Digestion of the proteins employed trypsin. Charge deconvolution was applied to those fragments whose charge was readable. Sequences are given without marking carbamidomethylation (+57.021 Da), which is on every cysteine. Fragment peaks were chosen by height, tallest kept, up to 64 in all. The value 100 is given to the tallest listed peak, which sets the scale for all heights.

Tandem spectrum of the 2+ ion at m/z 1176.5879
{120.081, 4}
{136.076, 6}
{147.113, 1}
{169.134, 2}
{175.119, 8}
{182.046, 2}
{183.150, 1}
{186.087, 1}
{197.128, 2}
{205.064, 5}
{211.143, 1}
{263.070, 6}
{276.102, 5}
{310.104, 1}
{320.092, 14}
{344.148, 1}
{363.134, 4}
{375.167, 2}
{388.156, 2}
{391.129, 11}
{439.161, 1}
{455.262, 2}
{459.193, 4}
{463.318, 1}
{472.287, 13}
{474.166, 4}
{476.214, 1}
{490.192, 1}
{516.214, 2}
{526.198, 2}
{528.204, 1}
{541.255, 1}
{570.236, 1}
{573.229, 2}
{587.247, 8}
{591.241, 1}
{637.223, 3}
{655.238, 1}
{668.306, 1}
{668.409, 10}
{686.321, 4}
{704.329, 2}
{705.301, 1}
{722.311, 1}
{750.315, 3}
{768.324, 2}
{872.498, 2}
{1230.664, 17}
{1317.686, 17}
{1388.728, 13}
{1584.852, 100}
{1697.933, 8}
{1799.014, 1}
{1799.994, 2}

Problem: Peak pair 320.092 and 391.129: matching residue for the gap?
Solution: The gap equals 71.037 and corresponds to alanine (A), which has a residue mass of 71.037.

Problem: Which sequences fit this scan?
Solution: {"DM[Oxidation]GAYTLPVASPFNGFPVPTVR": "99%"}

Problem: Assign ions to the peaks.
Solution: Imm-F = 120.08, Imm-Y = 136.08, int PV-CO = 169.13, y1 = 175.12, int LP-CO = 183.15, int PV = 197.13, int M[Oxidation]G = 205.06, int LP = 211.14, b2 = 263.07, int M[Oxidation]GA = 276.10, b3 = 320.09, a4 = 363.13, b4 = 391.13, int M[Oxidation]GAY = 439.16, y4-NH3 = 455.26, y4 = 472.29, b5-CH4SO = 490.19, b6-CH4SO = 591.24, b6-H2O = 637.22, b6 = 655.24, y6 = 668.41, b7-CH4SO = 704.33, b7-H2O = 750.32, b7 = 768.32, y8 = 872.50, y11 = 1230.66, y12 = 1317.69, y13 = 1388.73, y15 = 1584.85, y16 = 1697.93

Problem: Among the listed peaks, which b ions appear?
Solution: b2, b3, b4, b6 and b7.

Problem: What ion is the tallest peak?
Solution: At m/z 1584.852 the ion is y15, which denotes the last 15 residues (PVASPFNGFPVPTVR), charge 1+.

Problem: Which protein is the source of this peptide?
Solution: ornithine decarboxylase (LOC118277094, A0A9R0EQY6, Spodoptera frugiperda), residues 371 to 392; number of other genes with the same peptide: 2.

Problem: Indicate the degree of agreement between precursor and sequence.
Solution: A theoretical m/z of 1176.5883 puts the error at -0.3 ppm.